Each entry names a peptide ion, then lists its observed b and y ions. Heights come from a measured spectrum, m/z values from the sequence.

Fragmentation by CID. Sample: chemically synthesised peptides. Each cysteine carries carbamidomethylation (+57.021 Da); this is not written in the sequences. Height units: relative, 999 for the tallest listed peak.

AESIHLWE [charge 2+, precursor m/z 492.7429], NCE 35
148.060 [178] <y1+>
201.087 [357] <b2+>
288.119 [36] <b3+>
326.177 [250] <b6++>
334.140 [178] <y2+>
349.187 [36] <y5++>
392.703 [36] <y6++>
401.203 [36] <b4+>
419.216 [321] <b7++>
447.224 [714] <y3+>
457.224 [107] <y7++>
538.262 [107] <b5+>
584.283 [250] <y4+>
651.346 [214] <b6+>
697.367 [107] <y5+>
784.399 [999] <y6+>
837.425 [820] <b7+>

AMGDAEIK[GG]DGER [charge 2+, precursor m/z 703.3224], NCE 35
203.085 [20] <b2+>
260.106 [20] <b3+>
304.162 [110] <y2+>
361.183 [380] <y3+>
375.133 [160] <b4+>
416.220 [20] <y6++>
446.170 [100] <b5+>
476.210 [569] <y4+>
480.741 [50] <y7++>
516.259 [220] <y8++>
523.235 [10] <b9++>
573.773 [110] <y9++>
575.213 [230] <b6+>
602.284 [979] <y10++>
667.804 [200] <y11++>
688.297 [290] <b7+>
718.348 [999] <y5+>
831.432 [669] <y6+>
930.435 [270] <b8+>
960.474 [470] <y7+>
1031.512 [310] <y8+>
1045.462 [240] <b9+>
1102.483 [40] <b10+>
1146.539 [40] <y9+>
1203.560 [250] <y10+>
1231.526 [90] <b11+>

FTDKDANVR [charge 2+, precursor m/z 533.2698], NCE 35
175.119 [80] <y1+>
249.123 [80] <b2+>
274.187 [50] <y2+>
304.140 [10] <b5++>
351.698 [190] <y6++>
364.150 [50] <b3+>
388.230 [70] <y3+>
409.212 [519] <y7++>
459.267 [999] <y4+>
492.245 [80] <b4+>
574.294 [699] <y5+>
607.272 [220] <b5+>
678.309 [20] <b6+>
702.389 [310] <y6+>
792.352 [30] <b7+>
817.416 [490] <y7+>
891.421 [110] <b8+>
918.464 [20] <y8+>

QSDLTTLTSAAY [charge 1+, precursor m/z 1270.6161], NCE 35
444.209 [20] <b4+>
512.235 [30] <y5+>
545.257 [50] <b5+>
625.319 [40] <y6+>
646.304 [40] <b6+>
726.367 [40] <y7+>
759.388 [999] <b7+>
827.415 [20] <y8+>
860.436 [110] <b8+>
940.499 [60] <y9+>
947.468 [100] <b9+>
1018.505 [320] <b10+>
1089.542 [839] <b11+>

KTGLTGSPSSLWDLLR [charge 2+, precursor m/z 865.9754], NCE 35
288.203 [10] <y2+>
400.255 [30] <b4+>
401.287 [190] <y3+>
501.303 [40] <b5+>
516.314 [60] <y4+>
543.801 [20] <y9++>
558.325 [30] <b6+>
587.317 [10] <y10++>
615.828 [10] <y11++>
645.357 [130] <b7+>
665.836 [10] <b13++>
666.351 [30] <y12++>
702.393 [120] <y5+>
722.893 [20] <y13++>
742.409 [20] <b8+>
751.404 [20] <y14++>
778.920 [20] <b15++>
801.928 [100] <y15++>
815.477 [60] <y6+>
829.441 [90] <b9+>
902.509 [60] <y7+>
916.473 [20] <b10+>
989.541 [60] <y8+>
1029.557 [60] <b11+>
1086.594 [999] <y9+>
1173.626 [220] <y10+>
1215.637 [50] <b12+>
1230.648 [519] <y11+>
1330.664 [200] <b13+>
1331.695 [470] <y12+>
1443.748 [20] <b14+>
1444.779 [50] <y13+>
1501.801 [160] <y14+>
1556.832 [60] <b15+>
1602.849 [130] <y15+>

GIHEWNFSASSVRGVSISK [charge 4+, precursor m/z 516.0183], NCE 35
234.145 [20] <y2+>
308.172 [20] <b3+>
312.150 [20] <b5++>
340.533 [10] <y10+++>
347.229 [70] <y3+>
364.212 [30] <y11+++>
369.172 [60] <b6++>
393.223 [110] <y12+++>
423.264 [20] <y8++>
434.261 [529] <y4+>
437.214 [10] <b4+>
442.706 [430] <b7++>
466.780 [100] <y9++>
480.260 [30] <y14+++>
486.222 [150] <b8++>
510.296 [300] <y10++>
543.271 [20] <b15+++>
545.814 [909] <y11++>
585.300 [10] <y16+++>
589.330 [999] <y12++>
590.351 [859] <y6+>
608.773 [20] <b11++>
623.294 [30] <b5+>
630.987 [20] <y17+++>
638.987 [30] <b18+++>
662.865 [340] <y13++>
668.681 [30] <y18+++>
719.886 [70] <y14++>
737.337 [100] <b6+>
857.918 [10] <b16++>
877.447 [10] <y16++>
884.405 [40] <b7+>

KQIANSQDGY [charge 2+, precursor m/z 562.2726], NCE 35
182.081 [389] <y1+>
239.103 [537] <y2+>
257.161 [130] <b2+>
354.130 [500] <y3+>
370.245 [999] <b3+>
441.282 [943] <b4+>
443.225 [185] <b8++>
471.736 [370] <b9++>
482.188 [240] <y4+>
555.325 [389] <b5+>
569.220 [314] <y5+>
642.357 [278] <b6+>
683.263 [629] <y6+>
754.300 [962] <y7+>
770.416 [943] <b7+>
867.384 [370] <y8+>
885.442 [740] <b8+>
942.464 [666] <b9+>

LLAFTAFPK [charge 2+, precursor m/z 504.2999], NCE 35
227.175 [309] <b2+>
244.166 [59] <y2+>
298.213 [73] <b3+>
391.234 [103] <y3+>
445.281 [44] <b4+>
447.758 [73] <y8++>
462.271 [59] <y4+>
546.329 [29] <b5+>
563.319 [118] <y5+>
617.366 [44] <b6+>
710.387 [191] <y6+>
764.434 [73] <b7+>
781.424 [999] <y7+>
894.508 [44] <y8+>

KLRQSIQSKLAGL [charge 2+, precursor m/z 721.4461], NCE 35
242.186 [10] <b2+>
373.245 [30] <y4+>
398.287 [30] <b3+>
415.261 [10] <y8++>
458.777 [20] <y9++>
471.280 [30] <b8++>
501.340 [40] <y5+>
526.346 [80] <b4+>
535.327 [160] <b9++>
588.372 [70] <y6+>
591.870 [350] <b10++>
600.857 [40] <y11++>
613.378 [90] <b5+>
627.388 [999] <b11++>
655.899 [669] <b12++>
657.399 [220] <y12++>
726.462 [40] <b6+>
854.521 [130] <b7+>
941.553 [50] <b8+>
1044.605 [20] <y10+>
1069.648 [110] <b9+>
1182.732 [20] <b10+>
1200.706 [10] <y11+>

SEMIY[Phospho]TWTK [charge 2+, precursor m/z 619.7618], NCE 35
217.082 [220] <b2+>
248.160 [10] <y2+>
348.122 [260] <b3+>
434.240 [40] <y3+>
446.204 [20] <y6++>
461.206 [180] <b4+>
511.724 [999] <y7++>
535.287 [110] <y4+>
576.246 [40] <y8++>
704.236 [80] <b5+>
778.317 [819] <y5+>
805.284 [20] <b6+>
891.401 [490] <y6+>
991.363 [20] <b7+>
1022.442 [509] <y7+>
1092.411 [40] <b8+>

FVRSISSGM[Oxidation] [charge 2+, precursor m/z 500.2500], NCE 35
166.053 [210] <y1+>
223.075 [220] <y2+>
247.144 [90] <b2+>
310.107 [260] <y3+>
397.139 [450] <y4+>
403.245 [200] <b3+>
417.727 [20] <b8++>
510.223 [20] <y5+>
597.255 [150] <y6+>
603.361 [999] <b5+>
690.393 [539] <b6+>
753.356 [430] <y7+>
777.425 [370] <b7+>
834.447 [490] <b8+>
852.424 [30] <y8+>

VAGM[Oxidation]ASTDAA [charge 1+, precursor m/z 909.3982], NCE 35
276.119 [30] <y3+>
375.170 [30] <b4+>
446.207 [190] <b5+>
464.199 [20] <y5+>
533.239 [70] <b6+>
535.236 [80] <y6+>
634.286 [90] <b7+>
682.271 [30] <y7+>
739.293 [300] <y8+>
749.313 [829] <b8+>
810.330 [20] <y9+>
820.351 [999] <b9+>

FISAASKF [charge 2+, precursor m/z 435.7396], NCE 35
166.086 [80] <y1+>
261.160 [360] <b2+>
262.147 [50] <y5++>
294.181 [10] <y2+>
348.192 [40] <b3+>
353.200 [40] <b7++>
381.213 [40] <y3+>
419.229 [20] <b4+>
452.250 [70] <y4+>
490.266 [20] <b5+>
523.287 [60] <y5+>
577.298 [20] <b6+>
610.320 [999] <y6+>
705.393 [150] <b7+>
723.404 [10] <y7+>

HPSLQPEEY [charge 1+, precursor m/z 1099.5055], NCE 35
537.219 [999] <y4+>
563.294 [240] <b5+>
665.278 [80] <y5+>
778.362 [110] <y6+>
789.389 [50] <b7+>
865.394 [190] <y7+>
918.432 [180] <b8+>
962.447 [669] <y8+>